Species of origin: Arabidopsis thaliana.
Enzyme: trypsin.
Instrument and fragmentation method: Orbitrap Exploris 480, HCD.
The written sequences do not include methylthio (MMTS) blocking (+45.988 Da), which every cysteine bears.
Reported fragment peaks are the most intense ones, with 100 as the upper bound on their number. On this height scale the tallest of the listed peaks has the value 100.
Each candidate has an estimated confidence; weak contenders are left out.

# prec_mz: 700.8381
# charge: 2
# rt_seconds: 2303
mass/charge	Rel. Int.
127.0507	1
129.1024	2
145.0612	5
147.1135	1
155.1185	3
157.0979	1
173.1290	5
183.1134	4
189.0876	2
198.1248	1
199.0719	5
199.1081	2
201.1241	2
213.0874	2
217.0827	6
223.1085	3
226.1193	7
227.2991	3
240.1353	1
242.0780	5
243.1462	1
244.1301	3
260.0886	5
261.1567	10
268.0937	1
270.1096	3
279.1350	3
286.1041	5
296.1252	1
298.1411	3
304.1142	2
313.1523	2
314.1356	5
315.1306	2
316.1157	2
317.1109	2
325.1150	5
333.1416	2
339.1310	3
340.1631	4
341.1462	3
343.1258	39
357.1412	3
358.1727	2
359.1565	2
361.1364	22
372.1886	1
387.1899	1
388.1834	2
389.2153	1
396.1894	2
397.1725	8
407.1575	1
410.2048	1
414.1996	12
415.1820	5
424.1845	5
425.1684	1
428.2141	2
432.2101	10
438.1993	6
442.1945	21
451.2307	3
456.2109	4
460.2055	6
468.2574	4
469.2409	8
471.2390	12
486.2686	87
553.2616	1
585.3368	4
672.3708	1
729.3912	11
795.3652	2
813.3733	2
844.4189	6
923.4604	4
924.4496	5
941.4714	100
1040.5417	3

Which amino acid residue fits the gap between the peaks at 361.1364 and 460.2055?
It works out to 99.0691, which fits valine (V) (residue mass 99.0684).

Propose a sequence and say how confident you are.
1. GSDTVPDGSVPQNK (prob. 99%)

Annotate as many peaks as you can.
- 941.4714: y9
- 486.2686: y4
- 343.1258: b4-H2O
- 361.1364: b4
- 442.1945: b5-H2O
- 471.2390: y9++
- 414.1996: y8-NH3++
- 729.3912: y7
- 261.1567: y2
- 432.2101: a5
- 469.2409: y4-NH3
- 226.1193: internal-PQ
- 460.2055: b5
- 844.4189: y8
- 217.0827: internal-DT
- 242.0780: b3-H2O
- 199.0719: internal-DT-H2O
- 260.0886: b3
- 286.1041: internal-SDT-H2O
- 173.1290: internal-TV-CO
- 145.0612: b2
- 924.4496: y9-NH3
- 585.3368: y5
- 456.2109: internal-PDGSV
- 468.2574: y4-H2O
- 183.1134: internal-TV-H2O
- 340.1631: internal-PQN
- 923.4604: y9-H2O
- 357.1412: internal-PDGS
- 270.1096: internal-PDG
- 1040.5417: y10
- 244.1301: y2-NH3
- 213.0874: internal-PD
- 201.1241: internal-TV
- 304.1142: internal-SDT
- 333.1416: a4
- 129.1024: y1-H2O
- 189.0876: internal-DT-CO
- 359.1565: internal-DGSV
- 372.1886: y3-NH3
- 389.2153: y3
- 243.1462: y2-H2O
- 127.0507: b2-H2O
- 147.1135: y1
- 672.3708: y6
- 198.1248: internal-PQ-CO
- 553.2616: internal-PDGSVP

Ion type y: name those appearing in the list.
y1, y2, y3, y4, y5, y6, y7, y8, y9 and y10.

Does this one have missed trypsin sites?
The peptide contains none.